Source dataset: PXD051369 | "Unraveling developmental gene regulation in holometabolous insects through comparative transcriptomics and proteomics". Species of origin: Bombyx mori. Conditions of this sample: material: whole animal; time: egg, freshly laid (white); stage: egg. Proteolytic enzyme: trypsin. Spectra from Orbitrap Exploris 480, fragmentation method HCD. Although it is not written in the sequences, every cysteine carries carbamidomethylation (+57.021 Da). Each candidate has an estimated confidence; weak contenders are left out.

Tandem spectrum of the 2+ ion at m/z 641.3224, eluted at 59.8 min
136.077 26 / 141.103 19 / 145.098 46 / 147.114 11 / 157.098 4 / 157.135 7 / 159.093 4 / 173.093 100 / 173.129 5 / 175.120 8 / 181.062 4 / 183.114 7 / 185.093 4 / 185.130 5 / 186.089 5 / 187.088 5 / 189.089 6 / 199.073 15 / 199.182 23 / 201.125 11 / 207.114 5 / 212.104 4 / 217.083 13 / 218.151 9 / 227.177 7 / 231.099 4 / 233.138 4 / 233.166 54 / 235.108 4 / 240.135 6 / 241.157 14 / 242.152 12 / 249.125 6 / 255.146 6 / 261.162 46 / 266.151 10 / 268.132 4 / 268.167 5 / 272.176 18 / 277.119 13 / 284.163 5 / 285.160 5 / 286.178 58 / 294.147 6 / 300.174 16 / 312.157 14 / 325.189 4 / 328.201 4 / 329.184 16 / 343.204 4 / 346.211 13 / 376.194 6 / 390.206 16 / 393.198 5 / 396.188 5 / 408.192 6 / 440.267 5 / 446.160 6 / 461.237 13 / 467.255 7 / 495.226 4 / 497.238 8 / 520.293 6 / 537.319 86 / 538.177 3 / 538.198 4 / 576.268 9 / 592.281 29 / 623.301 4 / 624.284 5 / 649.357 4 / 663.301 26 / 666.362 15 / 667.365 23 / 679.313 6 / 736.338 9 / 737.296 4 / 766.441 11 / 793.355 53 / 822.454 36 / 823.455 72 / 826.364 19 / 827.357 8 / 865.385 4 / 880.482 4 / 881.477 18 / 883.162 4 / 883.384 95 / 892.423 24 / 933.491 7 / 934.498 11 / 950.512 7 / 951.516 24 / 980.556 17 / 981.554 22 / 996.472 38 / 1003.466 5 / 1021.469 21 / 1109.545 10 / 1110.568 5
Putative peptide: TALLGYSDDQAK - confident
Precursor mass error: +4.2 ppm; Backbone bonds with an ion: 10 of 11; Protein: Cytosolic juvenile hormone binding protein 36 kDa subunit (cJHBP, Q9U557); Residues: 170-181; Taxon: Bombyx mori
Matched peaks:
136.077	immonium Y
145.098	a(2)
147.114	y(1)
173.093	b(2)
201.125	y(2)-NH3
218.151	y(2)
268.167	b(3)-H2O
286.178	b(3)
328.201	y(3)-H2O
329.184	y(3)-NH3
346.211	y(3)
461.237	y(4)
576.268	y(5)
663.301	y(6)
826.364	y(7)
883.384	y(8)
996.472	y(9)
1109.545	y(10)
Likely also present: LFEVGGSPSCTK/2 at m/z 641.31, with b(2) 261.162, b(3) 390.206, y(3) 408.192, y(4) 495.226, y(5) 592.281, y(6) 679.313, y(7) 736.338, y(8) 793.355, y(9) 892.423, y(10) 1021.469